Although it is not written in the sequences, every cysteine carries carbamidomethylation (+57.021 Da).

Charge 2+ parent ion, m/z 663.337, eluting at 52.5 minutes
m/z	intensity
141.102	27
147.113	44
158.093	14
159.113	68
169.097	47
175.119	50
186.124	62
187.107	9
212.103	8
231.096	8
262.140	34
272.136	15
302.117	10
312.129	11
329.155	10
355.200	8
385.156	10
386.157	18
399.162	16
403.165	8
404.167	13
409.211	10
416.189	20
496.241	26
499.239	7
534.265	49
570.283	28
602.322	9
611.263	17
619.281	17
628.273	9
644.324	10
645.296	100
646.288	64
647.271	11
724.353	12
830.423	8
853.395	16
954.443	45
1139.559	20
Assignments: nothing assigned
ID: no reliable match
Observed mass: 1324.659 Da

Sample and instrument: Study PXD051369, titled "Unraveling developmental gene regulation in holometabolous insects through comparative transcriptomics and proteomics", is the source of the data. The sample originates from Bombyx mori. Experimental condition: material: whole animal; time: egg, freshly laid (white); stage: egg. The enzyme used for digestion was trypsin. Fragmentation: HCD; instrument: Orbitrap Exploris 480.